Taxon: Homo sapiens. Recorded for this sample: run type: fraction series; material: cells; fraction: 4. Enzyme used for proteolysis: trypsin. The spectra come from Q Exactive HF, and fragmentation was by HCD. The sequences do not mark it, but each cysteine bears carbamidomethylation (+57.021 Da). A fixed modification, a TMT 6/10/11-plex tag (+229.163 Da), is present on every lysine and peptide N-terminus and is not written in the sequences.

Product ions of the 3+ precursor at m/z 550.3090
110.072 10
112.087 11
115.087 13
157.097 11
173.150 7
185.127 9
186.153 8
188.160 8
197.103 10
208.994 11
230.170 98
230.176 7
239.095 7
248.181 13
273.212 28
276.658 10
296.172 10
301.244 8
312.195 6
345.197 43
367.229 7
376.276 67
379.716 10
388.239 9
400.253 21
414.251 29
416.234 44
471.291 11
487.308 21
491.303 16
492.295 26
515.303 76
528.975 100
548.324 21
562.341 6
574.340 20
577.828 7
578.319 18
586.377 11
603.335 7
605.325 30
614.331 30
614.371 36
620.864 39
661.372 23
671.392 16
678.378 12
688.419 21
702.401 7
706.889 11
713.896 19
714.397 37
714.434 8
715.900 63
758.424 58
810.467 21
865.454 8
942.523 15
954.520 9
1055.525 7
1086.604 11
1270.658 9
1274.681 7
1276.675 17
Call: DAVVGRPSM[Oxidation]DK
Confidence in the match: 99%
Elemental formula: C64[13C]8H123N17[15N]2O22S
Precursor error: +1.9 ppm
Matched intensity: 51%
Bonds covered: 8 of 10
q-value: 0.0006
Source protein: Atlastin-3 (ATL3, Q6DD88)
Location: 528-538
Taxon: Homo sapiens
Measured neutral mass: 1647.905 Da
Order taken from the database: P7-M9
Annotated peaks: 376.28 is y_1, 491.30 is y_2, 345.20 is b_1, 416.23 is b_2, 515.30 is b_3, 614.37 is b_4, 671.39 is b_5, 414.25 is b_6²⁺, 574.34 is y_3-CH4SO, 661.37 is y_4-CH4SO, 758.42 is y_5-CH4SO, 810.47 is b_6-NH3, 388.24 is a_2, 487.31 is a_3, 586.38 is a_4, 528.98 is precursor-CH4SO³⁺, 112.09 is imm. R-NH3, 230.17 is cleaved tag